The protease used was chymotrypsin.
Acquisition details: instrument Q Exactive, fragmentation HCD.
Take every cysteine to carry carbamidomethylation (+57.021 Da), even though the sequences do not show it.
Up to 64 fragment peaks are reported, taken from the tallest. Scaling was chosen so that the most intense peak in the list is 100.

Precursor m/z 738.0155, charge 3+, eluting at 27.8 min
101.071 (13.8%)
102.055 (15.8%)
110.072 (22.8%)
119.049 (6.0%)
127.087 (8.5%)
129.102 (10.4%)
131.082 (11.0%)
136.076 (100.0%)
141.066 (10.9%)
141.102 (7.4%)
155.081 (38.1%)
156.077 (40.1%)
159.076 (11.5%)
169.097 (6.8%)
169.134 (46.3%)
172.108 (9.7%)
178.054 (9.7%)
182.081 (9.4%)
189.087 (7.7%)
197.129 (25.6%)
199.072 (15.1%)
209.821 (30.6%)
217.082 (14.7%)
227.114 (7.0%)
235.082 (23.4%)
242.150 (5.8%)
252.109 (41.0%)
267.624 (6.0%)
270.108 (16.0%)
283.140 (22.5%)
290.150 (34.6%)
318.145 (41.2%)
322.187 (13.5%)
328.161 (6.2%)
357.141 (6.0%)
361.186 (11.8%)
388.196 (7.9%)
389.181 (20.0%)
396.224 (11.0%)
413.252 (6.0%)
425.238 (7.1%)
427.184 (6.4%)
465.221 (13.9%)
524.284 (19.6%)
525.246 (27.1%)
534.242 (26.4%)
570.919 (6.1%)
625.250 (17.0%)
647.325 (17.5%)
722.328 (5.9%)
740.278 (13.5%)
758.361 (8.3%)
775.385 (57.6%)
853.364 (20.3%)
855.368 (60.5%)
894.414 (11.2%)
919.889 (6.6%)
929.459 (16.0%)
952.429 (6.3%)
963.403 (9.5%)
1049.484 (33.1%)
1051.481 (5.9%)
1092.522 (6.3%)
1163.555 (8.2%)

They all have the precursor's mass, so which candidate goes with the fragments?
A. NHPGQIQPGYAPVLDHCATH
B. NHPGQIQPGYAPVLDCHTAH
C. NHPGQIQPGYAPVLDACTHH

The answer is NHPGQIQPGYAPVLDCHTAH, option B.

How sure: confident, 99%
Fragment ions:
101.071,imm(Q)
110.072,imm(H)
127.087,int(PG-CO)
136.076,imm(Y)
141.102,int(AP-CO)
155.081,int(PG)
156.077,y1
169.097,int(AP)
169.134,int(PV-CO)
197.129,int(PV)
227.114,y2
235.082,b2-NH3
242.150,int(QI)
252.109,b2
267.624,b5(2+)
283.140,int(PGQ)
318.145,int(PGY)
328.161,y3
388.196,b7(2+)
389.181,int(PGYA)
396.224,int(PGQI)
425.238,int(PVLD)
427.184,y7(2+)
465.221,y4
524.284,int(PGQIQ)
525.246,y9(2+)
534.242,b5
625.250,y5
647.325,b6
722.328,int(PVLDCH)
740.278,y6
758.361,b7-NH3
775.385,b7
853.364,y7
929.459,b9
952.429,y8
1049.484,y9
1092.522,b10
1163.555,b11